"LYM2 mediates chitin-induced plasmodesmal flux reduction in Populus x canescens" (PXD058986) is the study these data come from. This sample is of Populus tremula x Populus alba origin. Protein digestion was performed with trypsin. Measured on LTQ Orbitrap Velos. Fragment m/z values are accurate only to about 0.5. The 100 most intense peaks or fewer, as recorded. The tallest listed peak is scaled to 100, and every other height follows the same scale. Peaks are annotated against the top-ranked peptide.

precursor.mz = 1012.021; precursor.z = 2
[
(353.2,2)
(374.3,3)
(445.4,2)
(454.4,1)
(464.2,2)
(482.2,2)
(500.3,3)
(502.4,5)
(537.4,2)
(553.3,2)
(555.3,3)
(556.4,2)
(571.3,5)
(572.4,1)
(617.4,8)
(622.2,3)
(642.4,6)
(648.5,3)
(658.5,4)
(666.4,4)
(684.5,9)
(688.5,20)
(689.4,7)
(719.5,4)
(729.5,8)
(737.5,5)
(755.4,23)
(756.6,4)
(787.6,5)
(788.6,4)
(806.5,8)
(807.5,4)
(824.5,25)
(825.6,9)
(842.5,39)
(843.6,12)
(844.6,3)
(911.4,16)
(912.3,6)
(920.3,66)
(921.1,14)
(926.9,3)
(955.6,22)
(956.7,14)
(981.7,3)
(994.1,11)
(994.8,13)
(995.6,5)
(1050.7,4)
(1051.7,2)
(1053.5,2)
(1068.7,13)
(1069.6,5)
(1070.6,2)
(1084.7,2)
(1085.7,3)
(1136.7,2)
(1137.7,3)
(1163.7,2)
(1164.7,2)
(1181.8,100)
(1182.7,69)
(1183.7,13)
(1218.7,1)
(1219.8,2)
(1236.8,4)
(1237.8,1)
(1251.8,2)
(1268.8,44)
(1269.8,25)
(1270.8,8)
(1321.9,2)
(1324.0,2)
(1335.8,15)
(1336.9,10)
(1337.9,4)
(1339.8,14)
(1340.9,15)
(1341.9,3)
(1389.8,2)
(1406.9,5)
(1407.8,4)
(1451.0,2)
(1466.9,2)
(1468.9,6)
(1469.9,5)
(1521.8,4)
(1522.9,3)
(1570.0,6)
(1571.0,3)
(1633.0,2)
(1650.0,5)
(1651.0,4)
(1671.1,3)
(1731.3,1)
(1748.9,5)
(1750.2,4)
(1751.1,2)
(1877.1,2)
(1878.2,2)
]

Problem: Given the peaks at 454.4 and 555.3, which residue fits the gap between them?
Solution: The spacing comes out at 100.9. That corresponds to threonine (T), residue mass 101.0.

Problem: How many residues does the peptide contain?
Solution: 21 residues in total.

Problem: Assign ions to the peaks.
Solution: 374.3 y(3)+, 445.4 y(4)+, 502.4 y(5)+, 617.4 y(6)+, 688.5 y(7)+, 787.6 y(8)+, 955.6 y(10)+, 1084.7 y(11)+, 1181.8 y(12)+, 1268.8 y(13)+, 1339.8 y(14)+, 1468.9 y(15)+, 1570.0 y(16)+, 920.3 y(19)++, 454.4 b(5)+, 555.3 b(6)+, 684.5 b(7)+, 755.4 b(8)+, 842.5 b(9)+, 1068.7 b(11)+, 1236.8 b(13)+, 1335.8 b(14)+, 1406.9 b(15)+, 1521.8 b(16)+, 1650.0 b(18)+, 1748.9 b(19)+, 1877.1 b(20)+, 1163.7 y(12)-H2O+, 1251.8 y(13)-NH3+, 1321.9 y(14)-H2O+, 537.4 b(6)-H2O+, 666.4 b(7)-H2O+, 737.5 b(8)-H2O+, 824.5 b(9)-H2O+, 1050.7 b(11)-H2O+, 1218.7 b(13)-H2O+, 1137.7 a(12)+, 689.4 y(7)+ M+1, 756.6 b(8)+ M+1, 825.6 b(9)-H2O+ M+1, 843.6 b(9)+ M+1, 956.7 y(10)+ M+1, 1051.7 b(11)-H2O+ M+1, 1069.6 b(11)+ M+1, 1182.7 y(12)+ M+1, 1237.8 b(13)+ M+1, 1269.8 y(13)+ M+1, 1336.9 b(14)+ M+1, 1340.9 y(14)+ M+1, 1407.8 b(15)+ M+1, 1469.9 y(15)+ M+1, 1522.9 b(16)+ M+1, 1571.0 y(16)+ M+1, 1651.0 b(18)+ M+1, 1878.2 b(20)+ M+1

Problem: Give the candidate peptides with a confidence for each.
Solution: ALPATTEASPEPAVADGAVQK
Chance of being right: 99%

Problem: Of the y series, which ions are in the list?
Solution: y3, y4, y5, y6, y7, y8, y10, y11, y12, y13, y14, y15, y16 and y19.

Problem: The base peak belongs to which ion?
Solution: m/z 1181.8 is due to y(12)+, that is, the last 12 residues (PEPAVADGAVQK), charge 1+.

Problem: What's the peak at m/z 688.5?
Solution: At m/z 688.5: y(7)+, corresponding to the last 7 residues (ADGAVQK), charge 1+.

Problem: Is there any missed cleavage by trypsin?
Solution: No missed cleavages.